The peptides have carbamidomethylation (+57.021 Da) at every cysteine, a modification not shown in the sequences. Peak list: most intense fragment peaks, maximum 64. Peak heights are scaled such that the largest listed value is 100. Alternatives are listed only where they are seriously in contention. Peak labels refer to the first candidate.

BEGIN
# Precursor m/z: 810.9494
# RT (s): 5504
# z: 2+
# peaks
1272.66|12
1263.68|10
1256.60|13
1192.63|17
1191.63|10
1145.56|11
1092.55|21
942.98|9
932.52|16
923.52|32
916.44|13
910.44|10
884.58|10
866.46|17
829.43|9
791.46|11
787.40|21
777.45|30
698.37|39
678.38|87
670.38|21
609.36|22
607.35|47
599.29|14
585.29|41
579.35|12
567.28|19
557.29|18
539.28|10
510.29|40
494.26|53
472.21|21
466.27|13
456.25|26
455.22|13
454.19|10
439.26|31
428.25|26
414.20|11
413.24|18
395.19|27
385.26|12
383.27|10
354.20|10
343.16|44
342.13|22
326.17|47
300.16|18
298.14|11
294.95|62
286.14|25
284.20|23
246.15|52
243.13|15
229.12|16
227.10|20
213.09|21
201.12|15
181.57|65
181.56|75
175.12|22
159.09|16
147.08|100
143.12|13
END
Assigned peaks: y1+ +Q at 147.08; y2+ +V at 246.15; y9+ at 923.52; b3+ +GDL at 286.14; b4+ +G at 343.16; b5+ +I at 456.25; b6+ +E at 585.29; b7+ +I at 698.37; b9+ +PA at 866.46; b11+ +PE at 1092.55; b12+ +V at 1191.63; y2-NH3+ at 229.12; y3-NH3+ at 300.16; y4-NH3+ at 413.24; b6-H2O+ at 567.28; a5+ at 428.25; a6+ at 557.29; a7+ at 670.38; internal-LGI at 284.20; internal-APE at 298.14; internal-PEV at 326.17; internal-VLAV at 383.27; internal-PAPE at 395.19; internal-PEVL at 439.26; internal-PAPEV at 494.26; internal-PEVLA at 510.29; internal-PAPEVL at 607.35; internal-PEVLAV at 609.36
Candidate sequences: {"GDLGIEIPAPEVLAVQ": "99%"}
Mass error: +4.4 ppm | Bonds covered: 10 of 15 | Protein match: Pyruvate kinase 1 (CDC19, P00549) | Specificity: one end was not made by the enzyme

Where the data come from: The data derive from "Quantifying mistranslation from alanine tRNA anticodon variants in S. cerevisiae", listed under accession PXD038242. Source organism: Saccharomyces cerevisiae. Recorded for this sample: material: cells; medium: medium lacking leucine and uracil. Proteolytic enzyme: trypsin. The peptide ions were fragmented by HCD; the mass spectrometer was Orbitrap Eclipse.